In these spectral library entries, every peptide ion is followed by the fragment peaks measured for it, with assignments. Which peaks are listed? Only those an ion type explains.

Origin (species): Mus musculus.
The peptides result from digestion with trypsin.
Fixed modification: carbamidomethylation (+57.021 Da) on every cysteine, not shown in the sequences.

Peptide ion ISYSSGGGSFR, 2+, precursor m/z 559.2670
pic 120.081 intensité 2 F immonium
pic 129.112 intensité 1 R immonium
pic 136.076 intensité 100 Y immonium
pic 147.076 intensité 1 internal-SS-CO
pic 157.107 intensité 3 y1-H2O
pic 158.092 intensité 2 y1-NH3
pic 173.128 intensité 25 a2
pic 175.071 intensité 1 internal-SS
pic 175.119 intensité 10 y1
pic 183.113 intensité 4 b2-H2O
pic 201.123 intensité 23 b2
pic 223.107 intensité 27 internal-SY-CO
pic 233.092 intensité 4 internal-SY-H2O
pic 251.102 intensité 14 internal-SY
pic 305.161 intensité 4 y2-NH3
pic 320.125 intensité 4 internal-SYS-H2O
pic 322.185 intensité 3 y2
pic 325.156 intensité 5 y7-H2O++
pic 334.164 intensité 2 y7++
pic 338.134 intensité 3 internal-SYS
pic 346.178 intensité 7 b3-H2O
pic 368.673 intensité 3 y8-H2O++
pic 392.192 intensité 2 y3-NH3
pic 409.218 intensité 1 y3
pic 451.218 intensité 2 b4
pic 466.241 intensité 5 y4
pic 506.236 intensité 1 y5-NH3
pic 523.262 intensité 11 y5
pic 563.258 intensité 2 y6-NH3
pic 580.283 intensité 36 y6
pic 649.307 intensité 3 y7-H2O
pic 667.314 intensité 58 y7
pic 736.338 intensité 6 y8-H2O
pic 754.347 intensité 91 y8
pic 899.401 intensité 4 y9-H2O
pic 917.409 intensité 57 y9
pic 986.427 intensité 7 y10-H2O
pic 1004.441 intensité 67 y10
ID confidence: 99%

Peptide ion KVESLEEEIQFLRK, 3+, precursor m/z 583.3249
pic 101.071 intensité 20 Q immonium
pic 102.055 intensité 61 E immonium
pic 120.081 intensité 20 F immonium
pic 129.102 intensité 94 y1-H2O
pic 130.087 intensité 8 y1-NH3
pic 147.113 intensité 12 y1
pic 173.128 intensité 8 internal-SL-CO
pic 201.123 intensité 13 internal-SL
pic 215.138 intensité 8 internal-LE-CO
pic 229.117 intensité 12 internal-VE
pic 241.081 intensité 14 internal-EE-H2O
pic 242.151 intensité 7 internal-IQ
pic 243.133 intensité 7 internal-LE
pic 259.093 intensité 13 internal-EE
pic 282.185 intensité 6 y4++
pic 303.213 intensité 17 y2
pic 312.155 intensité 8 internal-ESL-H2O
pic 330.163 intensité 6 internal-ESL
pic 337.704 intensité 9 y5-NH3++
pic 346.220 intensité 5 y5++
pic 357.211 intensité 9 b3
pic 402.756 intensité 15 y6++
pic 416.297 intensité 17 y3
pic 458.274 intensité 7 y7-H2O++
pic 557.327 intensité 17 b5
pic 563.368 intensité 72 y4
pic 577.652 intensité 12 precursor-NH3+++
pic 596.319 intensité 9 y9++
pic 674.399 intensité 19 y5-NH3
pic 686.373 intensité 29 b6
pic 691.427 intensité 100 y5
pic 696.382 intensité 17 y11++
pic 752.390 intensité 9 y12-NH3++
pic 760.900 intensité 22 y12++
pic 797.405 intensité 7 b7-H2O
pic 804.511 intensité 39 y6
pic 810.433 intensité 16 y13++
pic 815.411 intensité 33 b7
pic 933.548 intensité 19 y7
pic 944.458 intensité 51 b8
pic 1062.591 intensité 16 y8
pic 1191.634 intensité 17 y9
ID confidence: 99%

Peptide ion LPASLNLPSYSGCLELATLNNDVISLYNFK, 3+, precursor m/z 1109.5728
pic 120.081 intensité 8 F immonium
pic 129.102 intensité 11 y1-H2O
pic 130.086 intensité 8 y1-NH3
pic 133.043 intensité 12 C(cam) immonium
pic 136.076 intensité 19 Y immonium
pic 147.113 intensité 14 y1
pic 183.149 intensité 6 a2
pic 187.144 intensité 7 internal-TL-CO
pic 201.123 intensité 5 internal-SL
pic 211.144 intensité 7 b2
pic 215.139 intensité 11 internal-TL
pic 228.134 intensité 7 internal-LN
pic 229.093 intensité 6 internal-NN
pic 243.134 intensité 24 internal-LE
pic 278.113 intensité 10 internal-YN
pic 282.180 intensité 7 b3
pic 294.181 intensité 28 y2
pic 305.091 intensité 6 internal-SGC
pic 329.145 intensité 6 internal-NDV
pic 341.218 intensité 9 a4
pic 344.118 intensité 12 internal-NND
pic 351.203 intensité 9 b4-H2O
pic 369.214 intensité 12 b4
pic 391.198 intensité 16 y3-NH3
pic 403.165 intensité 10 internal-CLE
pic 408.224 intensité 52 y3
pic 443.185 intensité 10 internal-NNDV
pic 454.306 intensité 7 a5
pic 457.203 intensité 6 internal-LNND
pic 482.299 intensité 10 b5
pic 554.260 intensité 8 y4-NH3
pic 571.287 intensité 68 y4
pic 579.315 intensité 16 b6-NH3
pic 596.340 intensité 50 b6
pic 652.237 intensité 6 internal-PSYSGC
pic 681.430 intensité 17 a7
pic 684.372 intensité 26 y5
pic 691.417 intensité 11 b7-H2O
pic 692.392 intensité 25 b7-NH3
pic 709.424 intensité 100 b7
pic 753.390 intensité 9 y6-H2O
pic 754.383 intensité 6 y6-NH3
pic 771.403 intensité 88 y6
pic 875.498 intensité 5 b9-H2O
pic 884.488 intensité 39 y7
pic 893.511 intensité 12 b9
pic 983.555 intensité 17 y8
pic 1038.557 intensité 7 b10-H2O
pic 1056.572 intensité 25 b10
pic 1098.584 intensité 17 y9
pic 1143.606 intensité 14 b11
pic 1200.621 intensité 12 b12
pic 1212.627 intensité 21 y10
pic 1309.646 intensité 11 y23++
pic 1326.670 intensité 54 y11
pic 1360.654 intensité 24 b13
pic 1439.750 intensité 19 y12
pic 1473.729 intensité 7 b14
pic 1523.776 intensité 6 y13-NH3
pic 1540.804 intensité 26 y13
pic 1594.812 intensité 7 y14-NH3
pic 1602.793 intensité 15 b15
pic 1611.837 intensité 15 y14
ID confidence: 99%

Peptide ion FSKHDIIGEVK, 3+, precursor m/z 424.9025
pic 102.055 intensité 12 E immonium
pic 110.072 intensité 30 H immonium
pic 120.081 intensité 100 F immonium
pic 129.102 intensité 52 y1-H2O
pic 130.086 intensité 22 y1-NH3
pic 143.118 intensité 6 internal-IG-CO
pic 147.113 intensité 35 y1
pic 159.076 intensité 4 internal-GE-CO
pic 171.113 intensité 5 internal-IG
pic 187.070 intensité 6 internal-GE
pic 201.123 intensité 11 internal-DI-CO
pic 207.113 intensité 6 a2
pic 216.134 intensité 5 internal-SK
pic 228.170 intensité 3 y2-H2O
pic 229.117 intensité 4 internal-DI
pic 246.181 intensité 29 y2
pic 253.092 intensité 6 internal-HD
pic 286.141 intensité 4 internal-GEV
pic 300.156 intensité 9 internal-IGE
pic 308.147 intensité 13 b5++
pic 357.215 intensité 3 y3-H2O
pic 364.689 intensité 7 b6++
pic 381.191 intensité 3 internal-KHD
pic 399.224 intensité 4 internal-DIIG
pic 432.245 intensité 25 y4
pic 455.753 intensité 15 y8++
pic 468.221 intensité 6 internal-SKHD
pic 482.246 intensité 6 b4-H2O
pic 519.802 intensité 3 y9++
pic 545.329 intensité 25 y5
pic 563.317 intensité 12 y10++
pic 615.287 intensité 23 b5
pic 658.412 intensité 6 y6
pic 728.374 intensité 10 b6
pic 773.437 intensité 10 y7
pic 910.497 intensité 7 y8
ID confidence: 99%